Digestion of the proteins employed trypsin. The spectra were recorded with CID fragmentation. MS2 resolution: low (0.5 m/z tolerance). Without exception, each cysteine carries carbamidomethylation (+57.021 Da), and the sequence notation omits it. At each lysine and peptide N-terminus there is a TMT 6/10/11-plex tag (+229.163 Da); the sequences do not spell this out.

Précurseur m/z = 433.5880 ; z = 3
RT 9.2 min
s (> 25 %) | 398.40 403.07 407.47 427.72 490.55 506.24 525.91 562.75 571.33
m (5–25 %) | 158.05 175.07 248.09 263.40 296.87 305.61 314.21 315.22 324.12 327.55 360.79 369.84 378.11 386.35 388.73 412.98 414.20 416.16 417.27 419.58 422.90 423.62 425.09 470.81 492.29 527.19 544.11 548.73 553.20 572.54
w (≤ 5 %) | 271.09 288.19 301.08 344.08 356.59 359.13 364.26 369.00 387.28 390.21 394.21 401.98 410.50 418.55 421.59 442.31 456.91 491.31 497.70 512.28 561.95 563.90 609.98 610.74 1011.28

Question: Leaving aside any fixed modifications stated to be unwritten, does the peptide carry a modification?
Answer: None.

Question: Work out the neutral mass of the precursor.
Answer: Multiplying (m/z − 1.00728) by 3 gives a neutral mass of 1297.742 Da.

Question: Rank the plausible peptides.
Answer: RPSGQQGALR
Certainty: confident
Competing matches: none

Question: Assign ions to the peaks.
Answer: b8++ (506.24) | p-H2O+++ (427.72) | b9++ (562.75) | y4 (416.16) | y1 (175.07) | b7++ (470.81) | y5 (544.11) | b1 (386.35) | b5++ (378.11) | y1-NH3 (158.05) | b6++ (442.31) | y2 (288.19) | y3 (359.13) | y2-NH3 (271.09)

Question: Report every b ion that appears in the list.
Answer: b1, b5, b6, b7, b8 and b9.

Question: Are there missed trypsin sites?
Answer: It has none.